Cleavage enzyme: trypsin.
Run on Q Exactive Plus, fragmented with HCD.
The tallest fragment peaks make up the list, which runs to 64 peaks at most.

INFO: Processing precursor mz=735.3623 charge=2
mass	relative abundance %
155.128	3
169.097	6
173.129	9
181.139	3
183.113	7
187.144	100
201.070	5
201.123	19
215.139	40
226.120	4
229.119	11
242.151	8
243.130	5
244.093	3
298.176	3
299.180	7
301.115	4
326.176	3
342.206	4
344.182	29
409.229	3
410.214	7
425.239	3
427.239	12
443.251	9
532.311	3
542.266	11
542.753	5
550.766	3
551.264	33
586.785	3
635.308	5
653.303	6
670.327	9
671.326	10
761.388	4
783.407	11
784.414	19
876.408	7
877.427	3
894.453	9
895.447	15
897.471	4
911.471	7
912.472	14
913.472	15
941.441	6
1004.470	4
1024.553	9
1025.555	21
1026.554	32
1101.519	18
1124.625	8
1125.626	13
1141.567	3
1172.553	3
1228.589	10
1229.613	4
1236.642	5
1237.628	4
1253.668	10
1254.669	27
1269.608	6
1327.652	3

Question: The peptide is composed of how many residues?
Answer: 13 amino acid residues.

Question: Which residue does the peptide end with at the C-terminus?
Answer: It is arginine (R).

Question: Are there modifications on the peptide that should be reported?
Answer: Yes. Modification entry: a heavy SILAC label on R13.

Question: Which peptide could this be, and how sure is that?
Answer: {"SLPAPQDNDFLSR(+10)": 0.90}

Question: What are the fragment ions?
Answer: 551.26 -> y9++, 201.12 -> b2, 1101.52 -> y9, 173.13 -> a2, 876.41 -> y7, 183.11 -> b2-H2O, 1269.61 -> y11, 635.31 -> y11++, 542.75 -> y9-NH3++, 761.39 -> y6, 1004.47 -> y8, 1172.55 -> y10, 532.31 -> y4, 298.18 -> b3, 586.79 -> y10++